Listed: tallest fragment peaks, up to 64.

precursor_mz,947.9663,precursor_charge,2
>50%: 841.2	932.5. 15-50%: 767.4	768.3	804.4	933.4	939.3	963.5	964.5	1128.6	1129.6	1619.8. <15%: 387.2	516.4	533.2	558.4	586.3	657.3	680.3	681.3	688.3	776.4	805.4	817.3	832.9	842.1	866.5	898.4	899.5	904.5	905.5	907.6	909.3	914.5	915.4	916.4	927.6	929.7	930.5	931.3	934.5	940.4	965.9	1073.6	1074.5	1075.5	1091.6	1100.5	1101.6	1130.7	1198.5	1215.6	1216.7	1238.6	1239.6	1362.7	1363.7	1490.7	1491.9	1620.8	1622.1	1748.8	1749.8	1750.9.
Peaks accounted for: 387.2 is y3-H2O, 533.2 is y4, 558.4 is a5, 586.3 is b5, 657.3 is b6, 680.3 is y5, 681.3 is y5 isotope, 767.4 is y6, 768.3 is y6 isotope, 776.4 is a7, 804.4 is b7, 805.4 is b7 isotope, 841.2 is y14^2+, 866.5 is y7, 898.4 is y15^2+, 904.5 is a8, 914.5 is b8-H2O, 915.4 is b8-NH3, 916.4 is b8-NH3 isotope, 932.5 is b8, 933.4 is b8 isotope, 963.5 is y8, 964.5 is y8 isotope, 1073.6 is y9-H2O, 1074.5 is y9-NH3, 1075.5 is y9-NH3 isotope, 1091.6 is y9, 1100.5 is a10, 1128.6 is b10, 1129.6 is b10 isotope, 1198.5 is b11-NH3, 1215.6 is b11, 1216.7 is b11 isotope, 1238.6 is y10, 1239.6 is y10 isotope, 1362.7 is b12, 1363.7 is b12 isotope, 1490.7 is b13, 1619.8 is b14, 1620.8 is b14 isotope, 1748.8 is b15, 1749.8 is b15 isotope
Call: VDRNTAFQPVSFQEEK (almost certain)
Molecular formula: C83H127N23O28 | Calculated monoisotopic mass: 1893.9221 Da | Backbone bonds with an ion: 13 of 15 | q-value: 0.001 | Protein: Inactive tyrosine-protein kinase PRAG1 (Prag1, Q571I4) | Position in protein: 158-173 | Species: Mus musculus | Precursor neutral mass: 1893.918 Da | Order not fixed by the main ion series: R3-T5

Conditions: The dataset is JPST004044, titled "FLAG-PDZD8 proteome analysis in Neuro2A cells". The sample originates from Mus musculus. Sample details: strain: Neuro2A; material: cells; extract: FLAG immunoprecipitate. The peptides result from digestion with trypsin. The peptides were measured on LTQ Orbitrap. Low-resolution MS/MS; allow 0.5 m/z on fragment masses.